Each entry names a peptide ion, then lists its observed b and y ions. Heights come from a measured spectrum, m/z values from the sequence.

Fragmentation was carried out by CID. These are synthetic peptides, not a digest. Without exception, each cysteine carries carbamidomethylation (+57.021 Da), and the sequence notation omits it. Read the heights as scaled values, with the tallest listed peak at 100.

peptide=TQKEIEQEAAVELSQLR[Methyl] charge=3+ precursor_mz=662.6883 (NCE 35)
(189.135 3%) "y1"
(215.642 1%) "y3²⁺"
(230.114 2%) "b2"
(259.158 1%) "y4²⁺"
(302.219 44%) "y2"
(358.208 3%) "b3"
(380.222 1%) "y6²⁺"
(429.222 1%) "b7²⁺"
(430.277 51%) "y3"
(465.274 2%) "y8²⁺"
(487.251 2%) "b4"
(493.743 3%) "b8²⁺"
(500.793 8%) "y9²⁺"
(517.309 65%) "y4"
(529.262 14%) "b9²⁺"
(564.780 49%) "b10²⁺"
(600.335 15%) "b5"
(614.314 58%) "b11²⁺"
(629.344 4%) "y11²⁺"
(630.393 36%) "y5"
(678.836 46%) "b12²⁺"
(693.865 1%) "y12²⁺"
(729.378 6%) "b6"
(735.378 83%) "b13²⁺"
(750.407 1%) "y13²⁺"
(759.436 44%) "y6"
(778.894 51%) "b14²⁺"
(814.928 12%) "y14²⁺"
(842.923 100%) "b15²⁺"
(857.436 3%) "b7"
(858.504 17%) "y7"
(878.976 1%) "y15²⁺"
(899.465 52%) "b16²⁺"
(929.541 9%) "y8"
(986.479 2%) "b8"
(1000.579 2%) "y9"
(1057.516 4%) "b9"
(1128.553 10%) "b10"
(1129.621 4%) "y10"
(1227.622 5%) "b11"
(1356.664 2%) "b12"

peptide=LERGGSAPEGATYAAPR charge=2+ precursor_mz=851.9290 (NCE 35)
(272.172 3%) "y2"
(343.209 3%) "y3"
(399.235 8%) "b3"
(403.711 2%) "y8²⁺"
(414.246 3%) "y4"
(449.225 1%) "b9²⁺"
(477.736 2%) "b10²⁺"
(513.278 4%) "b5"
(516.759 2%) "y10²⁺"
(563.778 5%) "b12²⁺"
(577.309 15%) "y5"
(595.794 2%) "y12²⁺"
(600.310 5%) "b6"
(624.304 2%) "y13²⁺"
(645.310 1%) "b13²⁺"
(652.815 2%) "y14²⁺"
(671.347 14%) "b7"
(678.357 9%) "y6"
(680.828 5%) "b14²⁺"
(716.347 4%) "b15²⁺"
(730.866 100%) "y15²⁺"
(749.394 9%) "y7"
(768.400 2%) "b8"
(795.387 7%) "y16²⁺"
(806.416 74%) "y8"
(897.442 48%) "b9"
(935.458 3%) "y9"
(954.464 1%) "b10"
(1025.501 4%) "b11"
(1032.511 80%) "y10"
(1103.548 20%) "y11"
(1126.549 3%) "b12"
(1190.580 11%) "y12"
(1247.601 9%) "y13"
(1289.612 6%) "b13"
(1304.623 51%) "y14"
(1360.649 13%) "b14"
(1431.686 34%) "b15"
(1528.739 5%) "b16"

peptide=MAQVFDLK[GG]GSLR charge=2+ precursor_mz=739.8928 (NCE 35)
(288.203 6%) "y2"
(331.143 26%) "b3"
(375.235 8%) "y3"
(394.243 2%) "y6²⁺"
(430.212 17%) "b4"
(432.257 71%) "y4"
(451.756 4%) "y7²⁺"
(524.268 2%) "b8²⁺"
(525.291 9%) "y8²⁺"
(552.779 2%) "b9²⁺"
(574.825 10%) "y9²⁺"
(577.280 13%) "b5"
(596.295 5%) "b10²⁺"
(638.854 28%) "y10²⁺"
(652.837 6%) "b11²⁺"
(674.394 64%) "y5"
(692.307 26%) "b6"
(787.478 34%) "y6"
(805.391 17%) "b7"
(902.505 51%) "y7"
(1047.529 37%) "b8"
(1049.574 100%) "y8"
(1104.551 6%) "b9"
(1148.642 28%) "y9"
(1191.583 4%) "b10"
(1276.701 2%) "y10"
(1304.667 10%) "b11"
(1347.738 1%) "y11"

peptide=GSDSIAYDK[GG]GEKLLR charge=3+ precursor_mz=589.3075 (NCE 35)
(347.120 3%) "b4"
(358.227 1%) "y6²⁺"
(460.204 4%) "b5"
(479.296 11%) "y7²⁺"
(531.241 1%) "b6"
(536.809 4%) "y8²⁺"
(618.341 19%) "y9²⁺"
(619.270 8%) "b11²⁺"
(653.859 100%) "y10²⁺"
(710.401 14%) "y11²⁺"
(753.917 11%) "y12²⁺"
(809.331 1%) "b8"
(811.431 9%) "y13²⁺"

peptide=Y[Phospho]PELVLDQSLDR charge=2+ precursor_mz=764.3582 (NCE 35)
(290.146 4%) "y2"
(341.090 39%) "b2"
(367.177 2%) "y6²⁺"
(403.230 4%) "y3"
(423.719 2%) "y7²⁺"
(470.132 9%) "b3"
(473.254 3%) "y8²⁺"
(490.262 12%) "y4"
(529.796 2%) "y9²⁺"
(583.216 31%) "b4"
(594.317 7%) "y10²⁺"
(618.321 29%) "y5"
(642.843 100%) "y11²⁺"
(682.285 42%) "b5"
(733.348 66%) "y6"
(795.369 20%) "b6"
(846.432 78%) "y7"
(910.396 23%) "b7"
(945.500 76%) "y8"
(1038.454 7%) "b8"
(1058.584 29%) "y9"
(1125.486 3%) "b9"
(1187.627 11%) "y10"
(1238.570 3%) "b10"
(1284.679 20%) "y11"
(1353.597 11%) "b11"